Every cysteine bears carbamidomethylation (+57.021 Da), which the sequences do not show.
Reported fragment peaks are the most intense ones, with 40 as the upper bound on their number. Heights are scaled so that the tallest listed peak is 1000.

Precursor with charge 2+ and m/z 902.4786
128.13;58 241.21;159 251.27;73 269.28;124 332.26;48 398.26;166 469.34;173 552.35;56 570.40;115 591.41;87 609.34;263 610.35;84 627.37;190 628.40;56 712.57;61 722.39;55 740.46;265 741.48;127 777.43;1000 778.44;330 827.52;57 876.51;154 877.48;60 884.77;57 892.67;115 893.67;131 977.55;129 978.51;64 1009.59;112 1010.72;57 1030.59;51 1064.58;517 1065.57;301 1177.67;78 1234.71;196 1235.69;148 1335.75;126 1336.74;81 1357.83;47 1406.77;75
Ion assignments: 332.26 (y3 +GQK), 777.43 (y8), 876.51 (y9 +V), 977.55 (y10 +T), 1064.58 (y11 +S), 1177.67 (y12 +I), 1234.71 (y13 +G), 1335.75 (y14 +T), 1406.77 (y15 +A), 269.28 (b2 +[Acetyl]-LL), 398.26 (b3 +E), 469.34 (b4 +A), 570.40 (b5 +T), 627.37 (b6 +G), 740.46 (b7 +I), 827.52 (b8 +S), 251.27 (b2-H2O), 552.35 (b5-H2O), 609.34 (b6-H2O), 722.39 (b7-H2O), 1009.59 (b10-H2O), 128.13 (a1), 241.21 (a2), 712.57 (a7), 893.67 (prec-H2O^2), 610.35 (b6-H2O isotope), 628.40 (b6 isotope), 741.48 (b7 isotope), 778.44 (y8 isotope), 877.48 (y9 isotope), 978.51 (y10 isotope), 1010.72 (b10-H2O isotope), 1065.57 (y11 isotope), 1235.69 (y13 isotope), 1336.74 (y14 isotope)
Leading candidate: [Acetyl]-LLEATGISTVPGSGFGQK
Confidence: 75%

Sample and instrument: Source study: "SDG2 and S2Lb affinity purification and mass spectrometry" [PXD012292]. Sample: Arabidopsis thaliana. Experimental condition: material: seedlings; time: 10 days old. Enzymatic digestion was performed using trypsin. Run on Orbitrap Fusion. MS2 resolution: low (0.5 m/z tolerance).